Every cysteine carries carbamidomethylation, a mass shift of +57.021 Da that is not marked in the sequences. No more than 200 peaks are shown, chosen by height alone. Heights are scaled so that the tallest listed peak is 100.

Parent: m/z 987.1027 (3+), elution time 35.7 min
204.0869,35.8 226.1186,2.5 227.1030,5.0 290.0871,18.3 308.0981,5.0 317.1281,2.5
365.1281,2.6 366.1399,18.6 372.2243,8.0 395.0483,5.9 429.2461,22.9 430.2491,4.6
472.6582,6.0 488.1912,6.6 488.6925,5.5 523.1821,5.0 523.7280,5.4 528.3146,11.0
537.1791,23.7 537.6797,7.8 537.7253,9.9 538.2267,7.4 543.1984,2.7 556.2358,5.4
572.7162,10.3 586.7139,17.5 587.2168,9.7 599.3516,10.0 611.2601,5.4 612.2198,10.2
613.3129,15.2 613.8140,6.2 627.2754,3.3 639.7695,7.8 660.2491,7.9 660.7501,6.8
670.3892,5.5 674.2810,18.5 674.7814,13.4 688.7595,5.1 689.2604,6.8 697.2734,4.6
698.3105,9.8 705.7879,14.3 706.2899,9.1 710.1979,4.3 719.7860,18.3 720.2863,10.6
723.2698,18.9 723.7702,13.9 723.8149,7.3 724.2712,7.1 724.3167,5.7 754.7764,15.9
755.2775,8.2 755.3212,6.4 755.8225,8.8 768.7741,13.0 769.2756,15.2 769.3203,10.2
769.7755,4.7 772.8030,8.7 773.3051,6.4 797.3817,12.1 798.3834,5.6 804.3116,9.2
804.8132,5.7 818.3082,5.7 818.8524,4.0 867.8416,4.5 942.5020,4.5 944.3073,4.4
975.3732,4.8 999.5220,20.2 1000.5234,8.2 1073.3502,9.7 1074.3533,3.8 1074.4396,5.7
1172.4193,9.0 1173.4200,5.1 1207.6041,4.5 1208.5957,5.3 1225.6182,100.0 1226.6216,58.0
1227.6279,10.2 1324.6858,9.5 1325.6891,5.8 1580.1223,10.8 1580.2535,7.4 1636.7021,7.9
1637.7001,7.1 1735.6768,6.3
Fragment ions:
y13	1225.6182
y13 isotope	1226.6216
b8^2	537.1791
y4	429.2461
y11	999.5220
b12-H3PO4^2	719.7860
b9^2	586.7139
b12^2 isotope	769.2756
y13^2	613.3129
b12^2	768.7741
y5	528.3146
b12-H3PO4^2 isotope	720.2863
y13 2nd isotope	1227.6279
b13-H3PO4^2	769.3203
b5-H3PO4	612.2198
y6	599.3516
b9-H3PO4^2	537.7253
b9^2 isotope	587.2168
b8	1073.3502
y14	1324.6858
b9	1172.4193
y11 isotope	1000.5234
y3	372.2243
b10^2	660.2491
b14-H3PO4	1636.7021
b11-H3PO4^2	639.7695
b8^2 isotope	537.6797
b9-H3PO4^2 isotope	538.2267
b14-H3PO4 isotope	1637.7001
b11^2 isotope	689.2604
b10^2 isotope	660.7501
b8-H3PO4^2	488.1912
y13^2 isotope	613.8140
b7^2	472.6582
y14 isotope	1325.6891
b13^2	818.3082
b9-H3PO4	1074.4396
b8-H3PO4^2 isotope	488.6925
y7	670.3892
int. PEGGSQ	556.2358
b10-H3PO4^2	611.2601
y13-NH3	1208.5957
b9 isotope	1173.4200
b11^2	688.7595
int. PE	227.1030
b8-H3PO4	975.3732
b12^2 2nd isotope	769.7755
y4 isotope	430.2491
b14^2	867.8416
y10	942.5020
y13-H2O	1207.6041
b7	944.3073
b5	710.1979
b14-H3PO4^2	818.8524
b8 isotope	1074.3533
b4	543.1984
int. FGC	365.1281
int. PQ	226.1186
int. GCV	317.1281
Leading candidate: [-17.0265]-QDCRS[+79.9663]PHEVFGCVVPEGGSQAAVGPQK, secure
Mods: cyclisation to pyroglutamate on the N-terminus and phosphorylation on S5 | Mass error: +2.5 ppm | Bond coverage: 17 of 26 | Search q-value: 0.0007 | Protein: EZH inhibitory protein (EZHIP, Q86X51) | Residues: 101-127 | Precursor neutral mass: 2958.286 Da

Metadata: The sample comes from Homo sapiens. Conditions of this sample: strain: U2OS; material: cells; genotype: stable HA-RelA expression; treatment: etoposide; dose: 50 µM; time: 120 min; medium: DMEM with 10% FBS; extract: anti-HA RelA immunoprecipitation, TiO2 phosphopeptide enrichment. The peptides come from proteins digested with trypsin. MS2 spectra: HCD, acquired on Q Exactive HF.